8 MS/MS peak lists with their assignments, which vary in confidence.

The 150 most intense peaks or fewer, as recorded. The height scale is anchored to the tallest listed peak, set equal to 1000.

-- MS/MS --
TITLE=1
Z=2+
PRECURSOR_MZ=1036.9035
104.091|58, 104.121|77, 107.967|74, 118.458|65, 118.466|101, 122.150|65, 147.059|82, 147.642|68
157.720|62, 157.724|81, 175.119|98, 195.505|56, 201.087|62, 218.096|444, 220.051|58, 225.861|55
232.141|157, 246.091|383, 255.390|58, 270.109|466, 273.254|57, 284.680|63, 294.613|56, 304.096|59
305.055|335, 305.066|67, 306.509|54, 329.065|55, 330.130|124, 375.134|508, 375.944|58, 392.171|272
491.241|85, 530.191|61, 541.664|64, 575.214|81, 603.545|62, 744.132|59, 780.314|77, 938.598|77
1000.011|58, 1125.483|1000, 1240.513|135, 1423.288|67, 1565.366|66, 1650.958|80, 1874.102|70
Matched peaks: 175.119 = y1 | 232.141 = y2 | 392.171 = y3 | 491.241 = y4 | 780.314 = y6 | 1125.483 = y9 | 1240.513 = y10 | 246.091 = b2 | 375.134 = b3 | 575.214 = b5 | 218.096 = a2 | 201.087 = internal-EA | 304.096 = internal-C[Propionamide]E | 330.130 = internal-EAE
Candidates:
#1 AC[Propionamide]EAEEEDPTFC[Carbamidomethyl]EVC[Carbamidomethyl]GR: 0.75

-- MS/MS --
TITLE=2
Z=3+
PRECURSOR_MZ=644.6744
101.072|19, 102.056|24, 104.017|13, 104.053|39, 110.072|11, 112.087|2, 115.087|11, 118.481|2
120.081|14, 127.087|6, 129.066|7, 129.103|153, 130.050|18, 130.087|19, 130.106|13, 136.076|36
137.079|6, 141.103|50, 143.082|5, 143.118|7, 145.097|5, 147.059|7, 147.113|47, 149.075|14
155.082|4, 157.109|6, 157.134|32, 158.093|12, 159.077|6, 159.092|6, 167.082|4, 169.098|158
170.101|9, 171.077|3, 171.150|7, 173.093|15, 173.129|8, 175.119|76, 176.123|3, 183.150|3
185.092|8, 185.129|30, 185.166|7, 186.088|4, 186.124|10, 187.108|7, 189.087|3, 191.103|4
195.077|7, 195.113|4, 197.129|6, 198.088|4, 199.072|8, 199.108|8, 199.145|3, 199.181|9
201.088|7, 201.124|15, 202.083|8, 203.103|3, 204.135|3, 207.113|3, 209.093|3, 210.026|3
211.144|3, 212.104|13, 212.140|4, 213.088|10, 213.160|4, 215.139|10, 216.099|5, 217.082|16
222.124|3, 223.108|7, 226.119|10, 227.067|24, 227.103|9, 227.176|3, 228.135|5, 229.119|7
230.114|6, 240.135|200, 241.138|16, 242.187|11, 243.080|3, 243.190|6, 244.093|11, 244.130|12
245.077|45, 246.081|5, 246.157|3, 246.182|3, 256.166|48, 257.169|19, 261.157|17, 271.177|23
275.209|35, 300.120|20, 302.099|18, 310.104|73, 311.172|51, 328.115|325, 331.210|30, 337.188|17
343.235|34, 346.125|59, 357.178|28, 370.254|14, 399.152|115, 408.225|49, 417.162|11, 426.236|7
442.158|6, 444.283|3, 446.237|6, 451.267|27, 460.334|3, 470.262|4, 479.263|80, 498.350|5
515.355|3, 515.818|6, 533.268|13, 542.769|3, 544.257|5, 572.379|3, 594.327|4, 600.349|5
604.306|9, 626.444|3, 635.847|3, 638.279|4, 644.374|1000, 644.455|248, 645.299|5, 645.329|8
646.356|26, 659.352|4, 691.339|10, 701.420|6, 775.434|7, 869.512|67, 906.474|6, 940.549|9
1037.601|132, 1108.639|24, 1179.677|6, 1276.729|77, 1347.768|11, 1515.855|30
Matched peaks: 147.113 = y1 | 246.182 = y2 | 343.235 = y3 | 444.283 = y4 | 572.379 = y5 | 701.420 = y6 | 869.512 = y8 | 940.549 = y9 | 1037.601 = y10 | 1108.639 = y11 | 1179.677 = y12 | 1276.729 = y13 | 1347.768 = y14 | 1515.855 = y16 | 245.077 = b2 | 346.125 = b3 | 417.162 = b4 | 129.103 = y1-H2O | 130.087 = y1-NH3 | 227.067 = b2-H2O | 328.115 = b3-H2O | 399.152 = b4-H2O | 638.279 = b7-H2O | 217.082 = a2 | 240.135 = internal-APA | 311.172 = internal-APAA | 337.188 = internal-PAAP | 408.225 = internal-PAAPA | 426.236 = internal-PAEK | 479.263 = internal-PAAPAA | 594.327 = internal-PAPAEK | 102.056 = imm(E) | 130.106 = y1-H2O 13C | 241.138 = internal-APA 13C | 246.081 = b2 13C
Candidates:
#1 [Formyl]-SETAPAAPAAPAPAEKTPVK: 0.80
#2 S[Formyl]ETAPAAPAAPAPAEKTPVK: 0.10
These differ only in where the modification sits.

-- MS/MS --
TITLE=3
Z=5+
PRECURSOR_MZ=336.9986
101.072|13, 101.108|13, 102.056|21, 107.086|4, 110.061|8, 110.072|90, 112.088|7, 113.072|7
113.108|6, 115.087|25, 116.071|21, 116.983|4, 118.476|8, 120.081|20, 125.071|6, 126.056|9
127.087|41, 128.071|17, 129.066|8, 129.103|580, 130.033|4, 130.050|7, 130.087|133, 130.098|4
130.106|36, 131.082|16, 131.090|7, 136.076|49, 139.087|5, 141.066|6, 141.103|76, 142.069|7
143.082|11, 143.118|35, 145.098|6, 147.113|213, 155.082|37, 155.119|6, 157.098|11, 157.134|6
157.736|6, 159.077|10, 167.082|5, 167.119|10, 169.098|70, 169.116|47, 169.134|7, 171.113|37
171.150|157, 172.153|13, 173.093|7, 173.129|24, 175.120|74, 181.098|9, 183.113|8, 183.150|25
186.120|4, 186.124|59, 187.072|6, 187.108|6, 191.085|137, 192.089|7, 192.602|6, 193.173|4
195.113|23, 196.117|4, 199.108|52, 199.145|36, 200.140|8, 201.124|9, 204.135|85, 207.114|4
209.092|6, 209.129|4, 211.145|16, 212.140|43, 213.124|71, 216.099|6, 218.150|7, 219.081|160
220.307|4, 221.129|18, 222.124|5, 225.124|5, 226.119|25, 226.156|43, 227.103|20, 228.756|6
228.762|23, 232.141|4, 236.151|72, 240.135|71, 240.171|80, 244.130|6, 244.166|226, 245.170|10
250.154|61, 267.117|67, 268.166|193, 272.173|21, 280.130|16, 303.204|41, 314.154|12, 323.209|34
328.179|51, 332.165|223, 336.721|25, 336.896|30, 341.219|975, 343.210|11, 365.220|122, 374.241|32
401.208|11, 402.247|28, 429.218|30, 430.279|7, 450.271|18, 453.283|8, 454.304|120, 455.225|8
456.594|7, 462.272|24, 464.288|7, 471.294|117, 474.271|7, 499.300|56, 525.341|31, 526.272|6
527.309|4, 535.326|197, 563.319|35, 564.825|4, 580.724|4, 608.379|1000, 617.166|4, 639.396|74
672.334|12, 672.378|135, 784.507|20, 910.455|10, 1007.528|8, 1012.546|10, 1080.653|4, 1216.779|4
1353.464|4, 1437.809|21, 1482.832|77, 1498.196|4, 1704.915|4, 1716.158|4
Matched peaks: 147.113 = y1 | 204.135 = y2 | 303.204 = y3 | 374.241 = y4 | 471.294 = y5 | 236.151 = y5^2+ | 784.507 = y7 | 450.271 = y8^2+ | 564.825 = y11^2+ | 1482.832 = y14 | 199.145 = b2 | 129.103 = y1-H2O | 130.087 = y1-NH3 | 186.124 = y2-H2O | 187.108 = y2-NH3 | 527.309 = y10-H2O^2+ | 535.326 = b5-H2O | 268.166 = b5-H2O^2+ | 171.150 = a2 | 101.108 = imm(K) | 102.056 = imm(E) | 172.153 = a2 13C
Candidates:
#1 VVPEKGTADKK[Carbamidomethyl]PAVGK: 0.35
#2 VVPEKGTADK[Carbamidomethyl]KPAVGK: 0.35
These differ only in where the modification sits.

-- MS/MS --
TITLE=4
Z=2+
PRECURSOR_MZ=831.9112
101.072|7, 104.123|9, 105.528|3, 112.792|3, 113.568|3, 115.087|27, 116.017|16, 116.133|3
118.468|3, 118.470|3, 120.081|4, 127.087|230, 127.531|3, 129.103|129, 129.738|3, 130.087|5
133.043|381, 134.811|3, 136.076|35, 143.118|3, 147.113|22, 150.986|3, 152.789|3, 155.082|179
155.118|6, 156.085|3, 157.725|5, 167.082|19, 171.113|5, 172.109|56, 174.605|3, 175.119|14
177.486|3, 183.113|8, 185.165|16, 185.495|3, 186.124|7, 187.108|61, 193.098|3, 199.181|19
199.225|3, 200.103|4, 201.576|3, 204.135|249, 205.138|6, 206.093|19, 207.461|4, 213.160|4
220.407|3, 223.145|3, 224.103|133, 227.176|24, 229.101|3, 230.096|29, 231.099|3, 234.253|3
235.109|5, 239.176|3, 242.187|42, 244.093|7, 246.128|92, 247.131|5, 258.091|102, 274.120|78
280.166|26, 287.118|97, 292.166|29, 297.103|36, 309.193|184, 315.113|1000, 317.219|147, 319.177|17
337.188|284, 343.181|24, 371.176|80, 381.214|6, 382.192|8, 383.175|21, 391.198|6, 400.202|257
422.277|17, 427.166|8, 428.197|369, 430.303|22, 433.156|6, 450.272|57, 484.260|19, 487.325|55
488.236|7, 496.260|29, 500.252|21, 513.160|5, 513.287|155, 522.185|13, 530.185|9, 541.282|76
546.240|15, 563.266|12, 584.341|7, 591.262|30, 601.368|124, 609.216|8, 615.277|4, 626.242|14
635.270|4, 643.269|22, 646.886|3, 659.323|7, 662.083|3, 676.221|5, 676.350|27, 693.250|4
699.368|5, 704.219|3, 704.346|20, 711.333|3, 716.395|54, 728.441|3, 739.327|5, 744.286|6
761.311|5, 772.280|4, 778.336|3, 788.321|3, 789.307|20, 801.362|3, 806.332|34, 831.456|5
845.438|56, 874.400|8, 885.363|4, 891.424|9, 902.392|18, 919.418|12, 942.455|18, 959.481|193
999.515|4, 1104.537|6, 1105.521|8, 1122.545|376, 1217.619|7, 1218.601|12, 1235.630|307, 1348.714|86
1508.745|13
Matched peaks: no ion series assigned
Candidates: unassigned

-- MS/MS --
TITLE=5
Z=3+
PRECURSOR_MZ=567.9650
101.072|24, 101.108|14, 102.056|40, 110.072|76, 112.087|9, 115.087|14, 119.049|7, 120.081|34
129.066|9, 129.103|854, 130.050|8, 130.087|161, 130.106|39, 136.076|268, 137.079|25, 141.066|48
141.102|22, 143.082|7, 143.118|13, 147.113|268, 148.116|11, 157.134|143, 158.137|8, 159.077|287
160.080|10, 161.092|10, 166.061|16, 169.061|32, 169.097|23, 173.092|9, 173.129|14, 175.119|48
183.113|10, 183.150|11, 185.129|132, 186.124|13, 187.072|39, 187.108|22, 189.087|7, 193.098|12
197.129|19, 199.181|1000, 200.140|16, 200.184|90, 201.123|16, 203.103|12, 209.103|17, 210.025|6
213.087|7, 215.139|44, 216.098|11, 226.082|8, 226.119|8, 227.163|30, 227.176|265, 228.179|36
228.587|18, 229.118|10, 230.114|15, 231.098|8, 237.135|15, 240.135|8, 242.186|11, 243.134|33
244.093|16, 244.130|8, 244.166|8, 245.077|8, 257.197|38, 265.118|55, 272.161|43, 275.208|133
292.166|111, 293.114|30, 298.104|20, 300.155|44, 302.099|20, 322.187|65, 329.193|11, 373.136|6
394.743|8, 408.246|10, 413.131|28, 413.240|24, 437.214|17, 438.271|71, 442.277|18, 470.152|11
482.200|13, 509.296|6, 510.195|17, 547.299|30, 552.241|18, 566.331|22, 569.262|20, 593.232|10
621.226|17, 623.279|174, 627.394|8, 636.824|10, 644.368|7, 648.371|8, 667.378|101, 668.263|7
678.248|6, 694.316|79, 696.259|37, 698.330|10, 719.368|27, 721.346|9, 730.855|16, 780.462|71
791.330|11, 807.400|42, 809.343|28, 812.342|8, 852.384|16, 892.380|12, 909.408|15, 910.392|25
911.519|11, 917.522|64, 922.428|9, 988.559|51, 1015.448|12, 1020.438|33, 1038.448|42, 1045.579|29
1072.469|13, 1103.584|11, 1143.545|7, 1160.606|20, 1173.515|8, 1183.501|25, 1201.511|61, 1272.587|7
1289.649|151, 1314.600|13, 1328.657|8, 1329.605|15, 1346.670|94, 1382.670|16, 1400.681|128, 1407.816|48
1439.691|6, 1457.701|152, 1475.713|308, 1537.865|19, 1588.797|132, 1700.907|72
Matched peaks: 147.113 = y1 | 275.208 = y2 | 438.271 = y3 | 566.331 = y4 | 667.378 = y5 | 780.462 = y6 | 917.522 = y7 | 988.559 = y8 | 1103.584 = y9 | 1289.649 = y10 | 1346.670 = y11 | 1475.713 = y12 | 1588.797 = y13 | 227.176 = b2 | 413.240 = b4 | 922.428 = b8 | 129.103 = y1-H2O | 130.087 = y1-NH3 | 257.197 = y2-H2O | 1328.657 = y11-H2O | 1457.701 = y12-H2O | 199.181 = a2 | 159.077 = internal-EG-CO | 169.061 = internal-EG-H2O | 187.072 = internal-EG | 197.129 = internal-LT-H2O | 209.103 = internal-AH | 215.139 = internal-LT | 216.098 = internal-GE[Carbamidomethyl]-CO | 226.082 = internal-GE[Carbamidomethyl]-H2O | 230.114 = internal-TQ | 243.134 = internal-LE | 244.093 = internal-GE[Carbamidomethyl] | 292.166 = internal-YK | 300.155 = internal-LEG | 302.099 = internal-E[Carbamidomethyl]D | 322.187 = internal-AHL | 373.136 = internal-EGE[Carbamidomethyl] | 437.214 = internal-DAHL | 510.195 = internal-E[Carbamidomethyl]DAH | 101.072 = imm(Q) | 101.108 = imm(K) | 102.056 = imm(E) | 110.072 = imm(H) | 136.076 = imm(Y) | 130.106 = y1-H2O 13C | 137.079 = imm(Y) 13C | 148.116 = y1 13C | 160.080 = internal-EG-CO 13C | 200.184 = a2 13C | 228.179 = b2 13C
Candidates:
#1 LLEGE[Carbamidomethyl]DAHLTQYKK: 0.25
#2 LLE[Carbamidomethyl]GEDAHLTQYKK: 0.25
#3 LLEGED[Carbamidomethyl]AHLTQYKK: 0.25
These differ only in where the modification sits.

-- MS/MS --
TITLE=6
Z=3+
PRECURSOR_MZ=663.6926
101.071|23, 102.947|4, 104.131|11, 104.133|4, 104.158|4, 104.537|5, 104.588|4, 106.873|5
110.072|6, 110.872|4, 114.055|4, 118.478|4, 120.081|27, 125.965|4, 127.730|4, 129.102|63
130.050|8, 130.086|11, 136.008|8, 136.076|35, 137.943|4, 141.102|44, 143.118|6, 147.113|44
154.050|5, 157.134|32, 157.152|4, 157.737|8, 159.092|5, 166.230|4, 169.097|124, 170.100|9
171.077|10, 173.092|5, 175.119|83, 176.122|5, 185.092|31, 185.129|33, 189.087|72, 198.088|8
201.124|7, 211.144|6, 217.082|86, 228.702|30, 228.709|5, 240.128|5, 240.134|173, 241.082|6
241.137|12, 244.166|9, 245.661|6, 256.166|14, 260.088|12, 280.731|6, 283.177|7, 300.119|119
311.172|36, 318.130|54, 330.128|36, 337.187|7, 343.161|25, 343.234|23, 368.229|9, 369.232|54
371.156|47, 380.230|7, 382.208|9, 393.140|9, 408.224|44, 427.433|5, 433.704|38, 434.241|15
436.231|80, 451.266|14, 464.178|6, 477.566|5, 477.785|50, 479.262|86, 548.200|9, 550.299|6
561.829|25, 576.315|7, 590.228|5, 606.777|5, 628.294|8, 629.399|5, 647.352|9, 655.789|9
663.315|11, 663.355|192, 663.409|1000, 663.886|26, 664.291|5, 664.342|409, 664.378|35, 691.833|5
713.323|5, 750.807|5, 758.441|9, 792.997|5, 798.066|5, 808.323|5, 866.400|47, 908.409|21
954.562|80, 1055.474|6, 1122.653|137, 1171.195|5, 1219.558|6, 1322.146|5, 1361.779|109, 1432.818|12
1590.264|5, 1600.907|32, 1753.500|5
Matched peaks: 147.113 = y1 | 343.234 = y3 | 629.399 = y5 | 758.441 = y6 | 954.562 = y8 | 477.785 = y8^2+ | 1122.653 = y10 | 561.829 = y10^2+ | 1361.779 = y13 | 1432.818 = y14 | 1600.907 = y16 | 217.082 = b2 | 318.130 = b3 | 628.294 = b7 | 129.102 = y1-H2O | 130.086 = y1-NH3 | 300.119 = b3-H2O | 371.156 = b4-H2O | 189.087 = a2 | 240.134 = internal-APA | 311.172 = internal-APAA | 337.187 = internal-PAAP | 408.224 = internal-PAAPA | 479.262 = internal-PAAPAA | 241.137 = internal-APA 13C
Candidates:
#1 SETAPAAPAAPAPVEK[Carbamidomethyl]TPVK: 0.70

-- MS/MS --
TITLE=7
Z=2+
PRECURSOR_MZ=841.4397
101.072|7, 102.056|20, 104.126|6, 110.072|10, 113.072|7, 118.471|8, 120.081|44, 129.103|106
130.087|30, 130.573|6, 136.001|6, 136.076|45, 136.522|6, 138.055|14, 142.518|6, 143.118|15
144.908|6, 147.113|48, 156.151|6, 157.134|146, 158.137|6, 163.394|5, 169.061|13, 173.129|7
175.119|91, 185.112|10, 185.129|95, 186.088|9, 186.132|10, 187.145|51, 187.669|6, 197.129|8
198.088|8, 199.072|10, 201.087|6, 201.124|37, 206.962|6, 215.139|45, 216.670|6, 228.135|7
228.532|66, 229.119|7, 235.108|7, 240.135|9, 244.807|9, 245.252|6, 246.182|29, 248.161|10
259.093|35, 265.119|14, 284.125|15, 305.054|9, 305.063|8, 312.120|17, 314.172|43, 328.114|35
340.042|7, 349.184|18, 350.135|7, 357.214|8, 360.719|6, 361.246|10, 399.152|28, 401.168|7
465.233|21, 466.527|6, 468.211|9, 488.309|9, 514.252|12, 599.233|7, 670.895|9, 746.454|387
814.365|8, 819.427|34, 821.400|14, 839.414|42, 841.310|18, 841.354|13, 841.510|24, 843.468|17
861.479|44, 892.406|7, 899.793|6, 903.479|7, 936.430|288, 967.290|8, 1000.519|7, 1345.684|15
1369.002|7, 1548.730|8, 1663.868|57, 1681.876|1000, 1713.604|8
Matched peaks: 175.119 = y1 | 349.184 = y3 | 746.454 = y7 | 861.479 = y8 | 215.139 = b2 | 465.233 = b4 | 821.400 = b7 | 936.430 = b8 | 843.468 = y8-H2O | 197.129 = b2-H2O | 187.145 = a2 | 1681.876 = p | 101.072 = imm(Q) | 102.056 = imm(E)
Candidates:
#1 TIVEEVQDGKVISSR with a sodium ion in place of a proton (+21.982 Da) (unlocalised): 0.40

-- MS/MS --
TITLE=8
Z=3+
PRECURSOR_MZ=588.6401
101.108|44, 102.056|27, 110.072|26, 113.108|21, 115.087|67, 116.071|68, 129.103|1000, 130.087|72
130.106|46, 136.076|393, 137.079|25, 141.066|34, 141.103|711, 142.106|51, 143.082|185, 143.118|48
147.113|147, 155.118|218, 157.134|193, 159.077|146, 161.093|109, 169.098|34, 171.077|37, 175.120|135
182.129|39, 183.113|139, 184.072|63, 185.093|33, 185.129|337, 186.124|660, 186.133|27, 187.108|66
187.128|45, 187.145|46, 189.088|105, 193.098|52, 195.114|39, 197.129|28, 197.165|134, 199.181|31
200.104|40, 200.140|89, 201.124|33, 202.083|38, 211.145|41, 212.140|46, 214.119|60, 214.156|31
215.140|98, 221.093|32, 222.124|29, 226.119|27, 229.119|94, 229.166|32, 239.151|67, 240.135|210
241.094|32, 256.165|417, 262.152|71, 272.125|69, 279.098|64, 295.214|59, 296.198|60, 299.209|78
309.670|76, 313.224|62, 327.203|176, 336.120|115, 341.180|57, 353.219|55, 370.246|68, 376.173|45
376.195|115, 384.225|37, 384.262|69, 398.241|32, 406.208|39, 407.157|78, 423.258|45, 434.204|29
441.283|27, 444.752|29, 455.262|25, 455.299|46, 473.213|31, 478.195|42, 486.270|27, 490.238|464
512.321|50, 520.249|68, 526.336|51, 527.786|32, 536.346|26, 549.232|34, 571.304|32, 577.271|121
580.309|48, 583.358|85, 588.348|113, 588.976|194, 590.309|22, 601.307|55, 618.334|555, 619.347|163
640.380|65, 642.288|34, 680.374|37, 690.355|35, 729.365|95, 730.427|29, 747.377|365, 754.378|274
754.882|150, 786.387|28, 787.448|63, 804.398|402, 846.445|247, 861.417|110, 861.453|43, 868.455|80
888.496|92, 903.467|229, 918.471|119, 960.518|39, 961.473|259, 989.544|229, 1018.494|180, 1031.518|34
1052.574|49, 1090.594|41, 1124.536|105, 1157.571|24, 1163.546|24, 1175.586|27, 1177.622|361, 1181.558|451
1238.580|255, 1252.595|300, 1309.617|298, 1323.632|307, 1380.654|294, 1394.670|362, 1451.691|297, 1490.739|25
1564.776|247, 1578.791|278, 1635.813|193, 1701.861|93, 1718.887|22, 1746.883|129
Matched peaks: 175.120 = y1 | 262.152 = y2 | 376.195 = y3 | 490.238 = y4 | 618.334 = y5 | 309.670 = y5^2+ | 747.377 = y6 | 846.445 = y7 | 1018.494 = y8 | 1181.558 = y9 | 1238.580 = y10 | 1309.617 = y11 | 1380.654 = y12 | 1451.691 = y13 | 1564.776 = y14 | 1635.813 = y15 | 200.140 = b2 | 313.224 = b3 | 384.262 = b4 | 455.299 = b5 | 526.336 = b6 | 583.358 = b7 | 918.471 = b9 | 473.213 = y4-NH3 | 601.307 = y5-NH3 | 729.365 = y6-H2O | 1163.546 = y9-H2O | 182.129 = b2-H2O | 183.113 = b2-NH3 | 295.214 = b3-H2O | 296.198 = b3-NH3 | 101.108 = a1 | 200.104 = internal-AAG | 214.119 = internal-AAA | 256.165 = internal-ALA | 327.203 = internal-ALAA | 102.056 = imm(E) | 136.076 = imm(Y) | 137.079 = imm(Y) 13C
Candidates:
#1 KALAAAGYD[Carbamidomethyl]VEKNNSR: 0.30
#2 [Carbamidomethyl]-KALAAAGYDVEKNNSR: 0.20
#3 K[Carbamidomethyl]ALAAAGYDVEKNNSR: 0.10
These differ only in where the modification sits.

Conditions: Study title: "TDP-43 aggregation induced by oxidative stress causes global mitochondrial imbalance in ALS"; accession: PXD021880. In terms of species, the sample is from Mus musculus. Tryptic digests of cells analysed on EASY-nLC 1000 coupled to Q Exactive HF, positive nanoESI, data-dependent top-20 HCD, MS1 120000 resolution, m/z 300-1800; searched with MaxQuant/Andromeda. Protein digestion was performed with trypsin. MS used: Q Exactive HF. Processing: isotope clusters collapsed and converted to charge 1; other peaks left as measured.